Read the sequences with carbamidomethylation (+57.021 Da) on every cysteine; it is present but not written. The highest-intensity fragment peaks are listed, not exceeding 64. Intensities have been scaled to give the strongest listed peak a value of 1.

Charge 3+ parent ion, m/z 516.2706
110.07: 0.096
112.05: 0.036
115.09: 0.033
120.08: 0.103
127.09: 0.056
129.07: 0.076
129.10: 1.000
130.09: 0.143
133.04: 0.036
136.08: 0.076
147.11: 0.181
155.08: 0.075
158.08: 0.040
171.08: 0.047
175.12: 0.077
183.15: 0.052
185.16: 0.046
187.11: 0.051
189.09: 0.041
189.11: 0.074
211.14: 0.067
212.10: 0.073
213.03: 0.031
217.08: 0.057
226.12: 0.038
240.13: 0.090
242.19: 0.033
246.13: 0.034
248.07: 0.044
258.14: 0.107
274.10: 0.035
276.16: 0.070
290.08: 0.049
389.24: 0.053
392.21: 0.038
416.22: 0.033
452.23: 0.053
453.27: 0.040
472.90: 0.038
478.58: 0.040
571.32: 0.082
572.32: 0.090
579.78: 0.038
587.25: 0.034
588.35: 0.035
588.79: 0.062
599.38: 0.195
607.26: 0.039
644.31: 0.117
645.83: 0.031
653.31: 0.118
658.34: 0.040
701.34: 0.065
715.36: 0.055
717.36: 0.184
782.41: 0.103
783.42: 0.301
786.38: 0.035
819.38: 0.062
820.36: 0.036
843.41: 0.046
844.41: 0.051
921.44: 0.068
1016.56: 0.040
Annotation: 147.11 y1 +K; 276.16 y2 +E; 389.24 y3 +L; 599.38 y5 +PL; 588.79 y9++; 653.31 y10++ +E; 717.36 y11++ +K; 478.58 y11+++; 242.19 b2 +LK; 579.78 b9++; 129.10 y1-H2O; 130.09 y1-NH3; 258.14 y2-H2O; 644.31 y10-H2O++; 453.27 internal PLLE; 133.04 immonium C(cam)
Hits: {"LKECCEKPLLEK": "secure, 99%"}
Elemental formula: C66H115N17O21S2
Calculated mass: 1545.7895 Da
Mass error: +0.3 ppm
Matched intensity: 46%
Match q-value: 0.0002
Protein's organism: Homo sapiens
Neutral mass: 1545.790 Da

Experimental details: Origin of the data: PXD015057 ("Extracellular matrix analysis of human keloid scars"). Sample species: Homo sapiens. The sample: material: dermis (de-epithelialized skin); extract: 0.5 M sodium chloride (loosely bound ECM fraction). Peptides were produced with trypsin as the protease. The measurements were made on Q Exactive.